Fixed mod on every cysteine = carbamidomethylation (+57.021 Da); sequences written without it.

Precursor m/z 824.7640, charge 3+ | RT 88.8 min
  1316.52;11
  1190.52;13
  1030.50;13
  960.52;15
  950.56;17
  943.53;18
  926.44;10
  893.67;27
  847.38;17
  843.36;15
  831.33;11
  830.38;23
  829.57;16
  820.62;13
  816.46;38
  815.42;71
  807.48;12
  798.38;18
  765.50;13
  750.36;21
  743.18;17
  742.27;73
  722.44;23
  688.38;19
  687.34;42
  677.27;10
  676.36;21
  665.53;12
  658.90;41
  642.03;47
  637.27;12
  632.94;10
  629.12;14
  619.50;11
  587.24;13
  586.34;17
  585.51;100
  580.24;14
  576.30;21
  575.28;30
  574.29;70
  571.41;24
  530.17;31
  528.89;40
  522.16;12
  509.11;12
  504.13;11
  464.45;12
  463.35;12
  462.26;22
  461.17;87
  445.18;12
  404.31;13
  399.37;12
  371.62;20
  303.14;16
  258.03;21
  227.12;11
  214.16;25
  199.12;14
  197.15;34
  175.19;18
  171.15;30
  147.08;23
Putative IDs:
1. GRPGPGPGPGPELICSQQLLGTQR 99%
Elemental formula: C105H174N34O33S
Error: -0.1 ppm
Explained intensity: 58%
Cleavages seen: 17 of 23
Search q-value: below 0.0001
Protein match: Cohesin subunit SA-3 (Stag3, O70576)
Protein's organism: Mus musculus
Measured neutral mass: 2471.270 Da
Labelled peaks: y1 = 175.19; b2 = 214.16; y2 = 303.14; y3 = 404.31; y4 = 461.17; y4 iso1 = 462.26; b11++ = 464.45; b6-H2O = 504.13; b6 = 522.16; b12++ = 528.89; y5 = 574.29; y5 iso1 = 575.28; b13++ = 585.51; b14-H2O++ = 632.94; b14++ = 642.03; b8 = 676.36; b8 iso1 = 677.27; y6 = 687.34; y6 iso1 = 688.38; b16++ = 765.50; y7-NH3 = 798.38; y7 = 815.42; y7 iso1 = 816.46; b17++ = 829.57; b10 = 830.38; b10 iso1 = 831.33; b18++ = 893.67; y8-NH3 = 926.44; y8 = 943.53; y9 = 1030.50; y10 = 1190.52

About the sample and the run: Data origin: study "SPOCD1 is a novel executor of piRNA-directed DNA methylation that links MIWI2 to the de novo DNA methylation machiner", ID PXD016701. Organism(s): Mus musculus. Sample details: material: foetal testis; time: embryonic day 16.5; genotype: Spocd1 HA-tagged (Spocd1HA/+); treatment: benzonase; extract: anti-HA immunoprecipitation. Proteins were subjected to digestion with trypsin. MS/MS on Orbitrap Fusion Lumos, fragmentation by HCD. Fragment masses are of low resolution, good to about 0.5 m/z.